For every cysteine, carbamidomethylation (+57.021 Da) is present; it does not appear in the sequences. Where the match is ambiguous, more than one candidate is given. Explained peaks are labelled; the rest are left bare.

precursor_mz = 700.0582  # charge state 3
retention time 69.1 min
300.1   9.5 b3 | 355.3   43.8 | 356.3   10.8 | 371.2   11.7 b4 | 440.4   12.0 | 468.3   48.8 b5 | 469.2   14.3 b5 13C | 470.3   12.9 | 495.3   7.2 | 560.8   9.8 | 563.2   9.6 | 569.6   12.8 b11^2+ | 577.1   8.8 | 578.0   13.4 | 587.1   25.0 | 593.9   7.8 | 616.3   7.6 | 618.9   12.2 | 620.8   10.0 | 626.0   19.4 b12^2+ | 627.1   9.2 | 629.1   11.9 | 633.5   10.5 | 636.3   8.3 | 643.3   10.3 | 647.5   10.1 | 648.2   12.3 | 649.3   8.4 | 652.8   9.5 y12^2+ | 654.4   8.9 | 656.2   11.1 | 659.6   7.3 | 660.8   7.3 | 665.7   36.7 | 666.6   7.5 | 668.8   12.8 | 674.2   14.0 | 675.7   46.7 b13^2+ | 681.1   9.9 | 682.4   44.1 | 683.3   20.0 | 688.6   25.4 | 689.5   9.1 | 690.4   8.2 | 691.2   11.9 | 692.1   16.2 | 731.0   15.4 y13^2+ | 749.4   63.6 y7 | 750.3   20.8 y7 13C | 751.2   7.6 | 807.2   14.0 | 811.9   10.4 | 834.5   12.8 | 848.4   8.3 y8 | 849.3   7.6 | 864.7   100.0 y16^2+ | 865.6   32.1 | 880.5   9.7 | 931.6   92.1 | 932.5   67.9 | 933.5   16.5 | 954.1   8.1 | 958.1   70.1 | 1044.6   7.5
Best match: AIDAPGLRPVFLVGDDSLSR
Probability correct: 99%
Modifications: none | Monoisotopic mass: 2097.1219 Da | Mass error: +14.7 ppm | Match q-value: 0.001 | Order taken from the database: A1-D3, G6-L7, P9-F11, G14-R20

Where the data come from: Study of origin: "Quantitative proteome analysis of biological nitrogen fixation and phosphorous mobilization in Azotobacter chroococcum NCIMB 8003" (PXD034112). Label-free quantitative proteomics of the free-living diazotroph Azotobacter chroococcum grown under nitrogen-fixing (diazotrophic) and/or phosphorus-mobilizing conditions. Cells were sampled at matched growth and consumption rates to compare proteome changes between conditions. The dataset was later reanalysed to test how statistical methods affect functional enrichment. The sample was digested using trypsin. For these measurements the instrument was Orbitrap Fusion and fragmentation was done by CID. Fragments were measured at unit resolution, so match them within 0.5 m/z.